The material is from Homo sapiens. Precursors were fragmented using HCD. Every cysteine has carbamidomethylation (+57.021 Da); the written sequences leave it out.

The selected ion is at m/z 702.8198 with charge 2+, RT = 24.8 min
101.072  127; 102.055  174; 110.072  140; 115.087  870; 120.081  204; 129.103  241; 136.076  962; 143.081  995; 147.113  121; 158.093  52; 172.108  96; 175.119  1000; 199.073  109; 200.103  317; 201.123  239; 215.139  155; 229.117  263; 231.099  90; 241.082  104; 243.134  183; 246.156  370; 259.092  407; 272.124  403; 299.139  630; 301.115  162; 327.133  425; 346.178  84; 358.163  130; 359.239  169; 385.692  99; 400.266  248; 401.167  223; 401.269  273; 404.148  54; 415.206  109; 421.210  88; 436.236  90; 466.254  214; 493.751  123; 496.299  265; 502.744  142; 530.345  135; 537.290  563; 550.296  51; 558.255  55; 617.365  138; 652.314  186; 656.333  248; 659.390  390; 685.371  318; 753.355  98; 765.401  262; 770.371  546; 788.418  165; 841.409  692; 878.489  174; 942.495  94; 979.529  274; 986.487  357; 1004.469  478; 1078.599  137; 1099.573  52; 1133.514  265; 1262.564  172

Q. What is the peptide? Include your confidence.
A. (+43.01)-VEEYANCHLAR
How sure: 99%

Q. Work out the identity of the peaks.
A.
175.119  y1 +R
246.156  y2 +A
359.239  y3 +L
496.299  y4 +H
656.333  y5 +C
770.371  y6 +N
385.692  y6 2+
841.409  y7 +A
421.210  y7 2+
1004.469  y8 +Y
502.744  y8 2+
1133.514  y9 +E
1262.564  y10 +E
143.081  b1 +(+43.01)-V
272.124  b2 +E
401.167  b3 +E
158.093  y1-NH3
753.355  y6-NH3
558.255  y9-H2O 2+
115.087  a1
231.099  EE-CO internal
241.082  EE-H2O internal
259.092  EE internal
102.055  immonium E
110.072  immonium H
136.076  immonium Y

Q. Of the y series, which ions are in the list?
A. y1, y2, y3, y4, y5, y6, y7, y8, y9 and y10.

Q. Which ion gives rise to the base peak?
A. That's y1 at m/z 175.119, in other words the last residue (R), charge 1+.